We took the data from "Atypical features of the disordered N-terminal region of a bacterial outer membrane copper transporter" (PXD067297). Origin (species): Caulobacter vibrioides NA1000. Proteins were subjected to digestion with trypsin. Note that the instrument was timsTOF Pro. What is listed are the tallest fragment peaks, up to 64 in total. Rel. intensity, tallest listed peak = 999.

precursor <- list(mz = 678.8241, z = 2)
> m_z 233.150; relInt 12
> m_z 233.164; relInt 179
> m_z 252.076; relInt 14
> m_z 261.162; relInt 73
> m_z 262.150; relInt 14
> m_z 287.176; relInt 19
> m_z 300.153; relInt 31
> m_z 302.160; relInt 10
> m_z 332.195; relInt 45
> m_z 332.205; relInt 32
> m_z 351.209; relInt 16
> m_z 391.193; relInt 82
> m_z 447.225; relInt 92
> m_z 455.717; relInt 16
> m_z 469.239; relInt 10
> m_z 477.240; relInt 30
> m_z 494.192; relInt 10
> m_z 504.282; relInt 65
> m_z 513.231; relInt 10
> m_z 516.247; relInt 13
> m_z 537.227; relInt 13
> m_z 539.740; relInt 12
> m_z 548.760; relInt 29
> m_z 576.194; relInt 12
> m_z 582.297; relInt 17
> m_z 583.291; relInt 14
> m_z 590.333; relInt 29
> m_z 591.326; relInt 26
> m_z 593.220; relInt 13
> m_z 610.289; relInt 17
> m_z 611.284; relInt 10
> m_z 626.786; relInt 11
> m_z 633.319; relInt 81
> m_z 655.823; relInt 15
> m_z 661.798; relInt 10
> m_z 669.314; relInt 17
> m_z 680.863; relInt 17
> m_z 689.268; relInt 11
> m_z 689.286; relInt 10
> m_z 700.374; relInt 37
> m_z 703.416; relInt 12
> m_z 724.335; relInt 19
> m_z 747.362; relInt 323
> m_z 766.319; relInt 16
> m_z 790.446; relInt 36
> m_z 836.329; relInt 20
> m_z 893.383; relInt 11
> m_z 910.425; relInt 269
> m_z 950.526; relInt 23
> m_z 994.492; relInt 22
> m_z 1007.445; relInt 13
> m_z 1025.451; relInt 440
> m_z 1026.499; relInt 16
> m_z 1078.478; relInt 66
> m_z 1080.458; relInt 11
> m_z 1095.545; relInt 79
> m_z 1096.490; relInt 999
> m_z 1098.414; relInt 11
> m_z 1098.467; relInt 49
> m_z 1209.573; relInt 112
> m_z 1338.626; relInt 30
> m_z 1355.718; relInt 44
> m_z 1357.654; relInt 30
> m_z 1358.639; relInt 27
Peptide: FIADYNEISER (99%)
Elemental formula: C60H89N15O21
Monoisotopic mass: 1355.6357 Da
Error: -1.5 ppm
Explained intensity: 76%
Protein: TonB-dependent receptor (CCNA_01042, A0A0H3C705)
Location: 242-252
Species: Caulobacter vibrioides
Observed mass: 1355.634 Da
Order not shown by the fragments: S9-R11
Peak annotations: {"a2": 233.164, "b2": 261.162, "int(IAD)": 300.153, "b3": 332.195, "y3": 391.193, "b4": 447.225, "y7^2+": 455.717, "y4": 504.282, "y8^2+": 513.231, "y9-H2O^2+": 539.740, "b5": 610.289, "y5": 633.319, "b6": 724.335, "y6": 747.362, "y7": 910.425, "y8-H2O": 1007.445, "y8": 1025.451, "y9-H2O": 1078.478, "y9": 1096.490, "y10": 1209.573}
Likely interfering peptide: METGM(ox)SLLNSTR [z=2] - y4 477.240, y7 790.446, y9 994.492, y10 1095.545